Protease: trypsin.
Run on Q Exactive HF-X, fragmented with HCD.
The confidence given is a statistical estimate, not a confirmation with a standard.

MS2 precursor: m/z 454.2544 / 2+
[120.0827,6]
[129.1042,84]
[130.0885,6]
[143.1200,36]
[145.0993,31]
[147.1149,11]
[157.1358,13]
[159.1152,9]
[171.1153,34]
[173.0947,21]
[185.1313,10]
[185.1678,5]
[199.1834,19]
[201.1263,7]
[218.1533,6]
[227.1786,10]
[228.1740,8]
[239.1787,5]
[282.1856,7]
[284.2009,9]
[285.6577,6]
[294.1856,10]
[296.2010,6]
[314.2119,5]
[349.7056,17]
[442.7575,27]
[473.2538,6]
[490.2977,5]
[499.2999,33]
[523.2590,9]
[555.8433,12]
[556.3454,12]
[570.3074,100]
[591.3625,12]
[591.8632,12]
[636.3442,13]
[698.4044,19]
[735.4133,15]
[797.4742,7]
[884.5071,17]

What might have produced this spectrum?
TAVINDFK
Confidence: 0.99

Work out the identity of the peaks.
{"120.0827": "imm. F", "129.1042": "y1-H2O", "130.0885": "y1-NH3", "145.0993": "a2", "147.1149": "y1", "173.0947": "b2", "294.1856": "y2", "499.2999": "b5", "523.2590": "y4", "636.3442": "y5", "735.4133": "y6"}

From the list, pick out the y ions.
y1, y2, y4, y5 and y6.

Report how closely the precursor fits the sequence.
Error +14.5 ppm vs. calculated m/z 454.2478.